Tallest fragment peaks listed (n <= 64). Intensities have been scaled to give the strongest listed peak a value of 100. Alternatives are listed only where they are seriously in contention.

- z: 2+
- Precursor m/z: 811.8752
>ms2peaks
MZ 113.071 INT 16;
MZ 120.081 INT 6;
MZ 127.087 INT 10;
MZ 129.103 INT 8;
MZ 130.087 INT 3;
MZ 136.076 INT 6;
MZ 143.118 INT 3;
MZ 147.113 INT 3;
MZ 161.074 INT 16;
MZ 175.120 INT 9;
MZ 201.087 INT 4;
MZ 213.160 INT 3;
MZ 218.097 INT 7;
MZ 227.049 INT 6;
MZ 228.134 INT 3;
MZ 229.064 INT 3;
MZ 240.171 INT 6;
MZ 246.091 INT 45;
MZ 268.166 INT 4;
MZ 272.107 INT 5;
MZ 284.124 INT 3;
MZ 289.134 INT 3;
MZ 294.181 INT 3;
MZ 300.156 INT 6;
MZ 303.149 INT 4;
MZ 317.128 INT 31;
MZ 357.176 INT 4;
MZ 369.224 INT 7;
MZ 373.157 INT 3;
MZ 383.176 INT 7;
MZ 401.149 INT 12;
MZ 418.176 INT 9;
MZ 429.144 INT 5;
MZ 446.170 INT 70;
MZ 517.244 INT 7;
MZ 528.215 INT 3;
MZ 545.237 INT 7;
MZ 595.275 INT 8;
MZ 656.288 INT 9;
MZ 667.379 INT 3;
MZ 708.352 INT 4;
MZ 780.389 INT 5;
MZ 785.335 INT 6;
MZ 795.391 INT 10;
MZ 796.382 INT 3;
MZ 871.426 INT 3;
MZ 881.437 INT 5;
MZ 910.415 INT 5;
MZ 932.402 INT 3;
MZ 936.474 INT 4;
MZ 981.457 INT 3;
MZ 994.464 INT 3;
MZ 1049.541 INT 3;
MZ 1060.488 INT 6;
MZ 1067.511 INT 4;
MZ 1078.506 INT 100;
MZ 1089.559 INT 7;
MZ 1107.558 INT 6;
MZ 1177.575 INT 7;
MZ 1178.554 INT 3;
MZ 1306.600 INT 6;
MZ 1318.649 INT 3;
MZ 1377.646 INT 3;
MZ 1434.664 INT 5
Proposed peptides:
- (cam)-MGAEVPADSLGDEFK - likely, 75%
- M(cam)GAEVPADSLGDEFK - long shot, 10%
These differ only in where the modification sits.
Protein: 40S ribosomal protein S6 (BJF96_g298, A0A366NXJ3) | Organism: Verticillium dahliae | Precursor neutral mass: 1621.736 Da
Explained peaks (first sequence):
  147.113 y1+
  294.181 y2+
  595.275 y5+
  708.352 y6+
  795.391 y7+
  910.415 y8+
  981.457 y9+
  1078.506 y10+
  1177.575 y11+
  1306.600 y12+
  1377.646 y13+
  1434.664 y14+
  246.091 b2+
  317.128 b3+
  446.170 b4+
  545.237 b5+
  129.103 y1-H2O+
  130.087 y1-NH3+
  1060.488 y10-H2O+
  161.074 a1+
  218.097 a2+
  289.134 a3+
  418.176 a4+
  517.244 a5+
  201.087 internal AE
  268.166 internal VPA
  284.124 internal PAD
  300.156 internal AEV
  357.176 internal GAEV
  120.081 imm F

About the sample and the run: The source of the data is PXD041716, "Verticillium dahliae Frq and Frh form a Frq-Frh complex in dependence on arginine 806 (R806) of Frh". Taxon: Verticillium dahliae JR2. The sample: strain: JR2; material: mycelium; medium: simulated xylem medium; time: 2 days; extract: GFP pull-down eluate. The digest was prepared with trypsin. Instrument for these spectra: Q Exactive HF. Fragments with a clear isotope pattern were recalculated as singly charged ions.